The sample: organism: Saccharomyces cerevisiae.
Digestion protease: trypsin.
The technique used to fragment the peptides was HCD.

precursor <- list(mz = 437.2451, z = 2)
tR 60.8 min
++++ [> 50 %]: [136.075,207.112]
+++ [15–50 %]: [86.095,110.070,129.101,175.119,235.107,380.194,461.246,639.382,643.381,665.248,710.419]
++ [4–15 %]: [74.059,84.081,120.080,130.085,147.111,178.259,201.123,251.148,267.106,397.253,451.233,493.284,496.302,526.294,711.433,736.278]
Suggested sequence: YALEHLK (99%)
Formula: C41H64N10O11
Theoretical neutral mass: 872.4756 Da
Labelled peaks: y1 at 147.111 | y3 at 397.253 | y4 at 526.294 | y5 at 639.382 | y6 at 710.419 | b2 at 235.107 | y1-H2O at 129.101 | y1-NH3 at 130.085 | a2 at 207.112 | int(HL) at 251.148 | int(EH) at 267.106 | int(LEH) at 380.194 | immonium K-NH3 at 84.081 | immonium L/I at 86.095 | immonium H at 110.070 | immonium Y at 136.075